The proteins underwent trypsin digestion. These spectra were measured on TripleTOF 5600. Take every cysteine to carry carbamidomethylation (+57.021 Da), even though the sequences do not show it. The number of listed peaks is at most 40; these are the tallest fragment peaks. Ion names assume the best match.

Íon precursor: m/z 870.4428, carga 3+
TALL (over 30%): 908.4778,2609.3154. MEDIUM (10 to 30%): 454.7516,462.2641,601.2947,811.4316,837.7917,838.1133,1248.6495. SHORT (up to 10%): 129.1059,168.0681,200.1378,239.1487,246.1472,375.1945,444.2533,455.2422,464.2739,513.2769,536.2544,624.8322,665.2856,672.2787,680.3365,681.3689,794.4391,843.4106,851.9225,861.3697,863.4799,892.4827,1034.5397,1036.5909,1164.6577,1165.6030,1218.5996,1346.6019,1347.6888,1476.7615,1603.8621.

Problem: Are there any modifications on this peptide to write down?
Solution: Yes, the peptide has phosphorylation on S8.

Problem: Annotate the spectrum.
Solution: {"2609.3154": "parent", "908.4778": "y8", "837.7917": "parent-H3PO4+++", "1248.6495": "b12-H3PO4", "454.7516": "y8++", "811.4316": "y7", "601.2947": "y5", "513.2769": "b4", "1603.8621": "b15-H3PO4", "375.1945": "y3", "1036.5909": "y9", "1034.5397": "b10-H3PO4", "1346.6019": "b12", "863.4799": "b8-H3PO4", "681.3689": "b6", "794.4391": "b7", "1347.6888": "b13-H3PO4", "624.8322": "b12-H3PO4++", "1164.6577": "y10", "665.2856": "b12-NH3++"}

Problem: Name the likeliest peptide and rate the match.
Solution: VEQRPALS[+79.9663]GNVDVQKPPLPEEAR - secure, 99%

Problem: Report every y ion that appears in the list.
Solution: y3, y5, y7, y8, y9 and y10.